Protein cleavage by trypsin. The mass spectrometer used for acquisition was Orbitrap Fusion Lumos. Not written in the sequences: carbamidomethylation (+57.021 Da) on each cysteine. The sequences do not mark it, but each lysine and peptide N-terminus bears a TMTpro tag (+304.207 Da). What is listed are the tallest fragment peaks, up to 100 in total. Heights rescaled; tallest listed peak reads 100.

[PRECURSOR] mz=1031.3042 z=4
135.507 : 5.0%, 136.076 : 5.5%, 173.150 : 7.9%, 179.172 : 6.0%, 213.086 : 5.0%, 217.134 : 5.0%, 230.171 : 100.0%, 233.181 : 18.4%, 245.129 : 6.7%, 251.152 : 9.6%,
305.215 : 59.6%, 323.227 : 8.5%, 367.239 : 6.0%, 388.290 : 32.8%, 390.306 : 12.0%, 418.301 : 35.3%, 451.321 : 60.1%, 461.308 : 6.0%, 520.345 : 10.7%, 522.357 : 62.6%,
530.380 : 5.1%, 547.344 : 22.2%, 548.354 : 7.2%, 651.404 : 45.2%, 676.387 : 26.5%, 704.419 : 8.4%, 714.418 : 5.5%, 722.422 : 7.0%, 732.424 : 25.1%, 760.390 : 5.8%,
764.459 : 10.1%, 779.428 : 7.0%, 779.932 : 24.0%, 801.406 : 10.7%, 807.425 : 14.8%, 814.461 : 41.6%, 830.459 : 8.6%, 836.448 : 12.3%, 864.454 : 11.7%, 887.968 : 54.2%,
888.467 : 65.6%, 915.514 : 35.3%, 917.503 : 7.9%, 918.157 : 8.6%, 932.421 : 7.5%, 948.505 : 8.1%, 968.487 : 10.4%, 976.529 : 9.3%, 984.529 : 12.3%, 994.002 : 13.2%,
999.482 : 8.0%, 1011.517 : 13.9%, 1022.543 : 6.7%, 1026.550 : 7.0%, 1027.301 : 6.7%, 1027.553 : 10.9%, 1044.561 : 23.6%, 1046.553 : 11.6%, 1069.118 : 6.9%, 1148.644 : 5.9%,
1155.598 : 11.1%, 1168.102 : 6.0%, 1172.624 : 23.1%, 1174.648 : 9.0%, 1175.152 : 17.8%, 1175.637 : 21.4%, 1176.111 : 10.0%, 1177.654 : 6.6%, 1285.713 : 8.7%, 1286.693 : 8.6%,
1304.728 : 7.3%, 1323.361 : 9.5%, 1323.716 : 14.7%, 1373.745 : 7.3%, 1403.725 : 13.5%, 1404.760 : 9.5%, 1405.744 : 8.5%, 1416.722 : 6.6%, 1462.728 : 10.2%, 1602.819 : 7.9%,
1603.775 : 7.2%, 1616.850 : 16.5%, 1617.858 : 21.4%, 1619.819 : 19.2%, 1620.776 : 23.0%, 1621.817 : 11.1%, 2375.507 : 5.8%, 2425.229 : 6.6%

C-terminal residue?
K = lysine.

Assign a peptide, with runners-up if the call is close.
LEEMGFKDTDPDSKPFSLQETYEAK [0.99]

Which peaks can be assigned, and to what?
451.321 y1+
522.357 y2+
651.404 y3+
814.461 y4+
915.514 y5+
1044.561 y6+
1172.624 y7+
1285.713 y8+
760.390 y10++
1616.850 y11+
1174.648 y15++
418.301 b1+
547.344 b2+
676.387 b3+
807.425 b4+
864.454 b5+
1011.517 b6+
722.422 b7++
779.932 b8++
830.459 b9++
887.968 b10++
994.002 b12++
917.503 b16+++
1026.550 y6-H2O+
1027.553 y6-NH3+
1155.598 y7-NH3+
390.306 a1+
213.086 int DP
217.134 int PF-CO
245.129 int PF
520.345 int SK
732.424 int PDSK
136.076 imm(Y)
305.215 cleaved tag
888.467 b10++ isotope
1175.152 y15++ isotope
1617.858 y11+ isotope

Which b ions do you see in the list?
b1, b2, b3, b4, b5, b6, b7, b8, b9, b10, b12 and b16.

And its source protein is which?
Septin-6 (Septin6, Q9R1T4), residues 303 to 327; number of other genes with the same peptide: 1.